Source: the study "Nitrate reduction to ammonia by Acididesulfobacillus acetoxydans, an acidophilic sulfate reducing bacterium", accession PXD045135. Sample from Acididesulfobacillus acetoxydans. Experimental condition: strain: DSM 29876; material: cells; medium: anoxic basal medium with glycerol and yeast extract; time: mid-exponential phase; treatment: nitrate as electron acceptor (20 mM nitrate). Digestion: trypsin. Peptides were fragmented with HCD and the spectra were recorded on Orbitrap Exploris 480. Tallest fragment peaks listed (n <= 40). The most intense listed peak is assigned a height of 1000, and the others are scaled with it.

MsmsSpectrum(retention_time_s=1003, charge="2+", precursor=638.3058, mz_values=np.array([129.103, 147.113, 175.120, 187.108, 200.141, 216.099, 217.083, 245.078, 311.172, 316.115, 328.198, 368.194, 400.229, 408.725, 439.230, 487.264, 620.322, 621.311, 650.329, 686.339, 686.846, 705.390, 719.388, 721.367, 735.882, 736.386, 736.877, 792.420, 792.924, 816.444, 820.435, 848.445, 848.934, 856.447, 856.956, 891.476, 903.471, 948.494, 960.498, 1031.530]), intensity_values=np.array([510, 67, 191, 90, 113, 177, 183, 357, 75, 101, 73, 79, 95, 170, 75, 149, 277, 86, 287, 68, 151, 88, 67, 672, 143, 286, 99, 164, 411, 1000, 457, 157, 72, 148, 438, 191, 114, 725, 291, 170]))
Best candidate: DEAGSPVSMVQR (confidence 0.99)
Intensity explained: 32%
Source protein: Mannose-1-phosphate guanylyltransferase (DEACI_0186, A0A8S0X2X1)
Location: 44-55
Observed mass: 1274.597 Da
Fragment annotation:
175.12	y_1
217.08	a_2
245.08	b_2
316.12	b_3
408.73	y_7++
620.32	y_5
719.39	y_6
816.44	y_7
903.47	y_8
960.50	y_9
1031.53	y_10
Apparently also in the isolation window: GASLGAVAYSPQR, 2+, precursor 638.84. Ions: b_3 216.10, y_3 400.23, y_4 487.26, y_5 650.33, y_6 721.37, y_7 820.44, y_8 891.48, y_9 948.49